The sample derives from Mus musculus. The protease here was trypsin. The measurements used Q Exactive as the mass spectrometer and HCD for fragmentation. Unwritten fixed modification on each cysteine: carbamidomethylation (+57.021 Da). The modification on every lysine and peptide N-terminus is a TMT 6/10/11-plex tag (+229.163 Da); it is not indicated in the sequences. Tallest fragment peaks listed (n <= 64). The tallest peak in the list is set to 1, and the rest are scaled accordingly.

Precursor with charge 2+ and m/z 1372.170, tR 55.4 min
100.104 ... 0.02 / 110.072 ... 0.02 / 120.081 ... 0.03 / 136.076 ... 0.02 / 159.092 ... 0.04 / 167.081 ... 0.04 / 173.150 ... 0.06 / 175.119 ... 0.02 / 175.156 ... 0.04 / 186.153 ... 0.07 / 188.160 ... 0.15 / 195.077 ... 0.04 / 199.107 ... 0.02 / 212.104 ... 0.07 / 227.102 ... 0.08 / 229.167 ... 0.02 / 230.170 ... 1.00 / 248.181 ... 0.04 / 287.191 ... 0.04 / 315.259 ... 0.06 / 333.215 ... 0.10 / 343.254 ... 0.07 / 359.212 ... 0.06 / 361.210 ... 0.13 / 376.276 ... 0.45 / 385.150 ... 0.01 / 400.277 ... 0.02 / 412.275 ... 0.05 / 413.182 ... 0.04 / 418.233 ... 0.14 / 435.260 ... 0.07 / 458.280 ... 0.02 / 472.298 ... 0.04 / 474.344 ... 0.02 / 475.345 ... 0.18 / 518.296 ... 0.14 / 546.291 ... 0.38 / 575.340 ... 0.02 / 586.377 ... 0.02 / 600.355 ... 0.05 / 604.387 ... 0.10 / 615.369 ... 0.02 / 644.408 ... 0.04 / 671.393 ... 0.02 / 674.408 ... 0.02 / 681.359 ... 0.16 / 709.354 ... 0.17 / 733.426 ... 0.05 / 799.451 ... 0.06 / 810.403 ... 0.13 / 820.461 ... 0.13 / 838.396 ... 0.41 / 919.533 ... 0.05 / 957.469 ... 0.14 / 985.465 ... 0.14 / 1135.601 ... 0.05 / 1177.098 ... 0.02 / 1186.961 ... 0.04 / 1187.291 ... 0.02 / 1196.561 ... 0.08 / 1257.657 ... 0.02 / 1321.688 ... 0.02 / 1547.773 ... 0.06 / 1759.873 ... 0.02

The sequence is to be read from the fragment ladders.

The precursor m/z of 1372.170 at charge 2+ translates to a neutral mass of 2742.325 Da.

The y ions, taken from the C-terminus, build up from water plus a proton (19.018):
y1 376.276: +357.258 = K(+229.16)
y2 475.345: +99.069 = V
y3 604.387: +129.042 = E
y4 733.426: +129.039 = E
y5 820.461: +87.035 = S
y6 919.533: +99.072 = V
y8 1135.601: +216.068 = a gap that fits D + T, or E + S (order open)
y9 1321.688: +186.087 = W
y11 1547.773: +226.085 = a gap that fits E + P (order open)
Intact peptide (MH+) less the final y ion: 1195.56 = an unresolved gap

b fragments, read from the N-terminus, starting with one proton (1.007):
b1 361.210: +360.203 = M with the terminal +229.16
b2 418.233: +57.023 = G
b3 546.291: +128.058 = Q
b4 709.354: +163.063 = Y
b5 838.396: +129.042 = E
b6 985.465: +147.069 = F
b8 1196.561: +211.096 = a gap that fits N + P (order open)

These singly charged ions give only part of the sequence: MGQYEF{211.096}{226.085}W{216.068}VSEEVK.

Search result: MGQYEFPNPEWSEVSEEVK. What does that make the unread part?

PN accounts for the 211.096 gap (calc. 211.096).
PE accounts for the 226.085 gap (calc. 226.095).
SE accounts for the 216.068 gap (calc. 216.075).
Whole peptide: calculated 2742.325 Da, measured 2742.325.

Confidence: 0.99
Fragment annotation: 120.081 is imm(F), 136.076 is imm(Y), 159.092 is imm(W), 199.107 is PE-CO internal, 212.104 is PN internal, 227.102 is PE internal, 230.170 is intact tag, 333.215 is a1, 361.210 is b1, 376.276 is y1, 413.182 is PEW internal, 418.233 is b2, 475.345 is y2, 518.296 is a3, 546.291 is b3, 586.377 is y3-H2O, 604.387 is y3, 681.359 is a4, 709.354 is b4, 733.426 is y4, 810.403 is a5, 820.461 is y5, 838.396 is b5, 919.533 is y6, 957.469 is a6, 985.465 is b6, 1135.601 is y8, 1196.561 is b8, 1321.688 is y9, 1547.773 is y11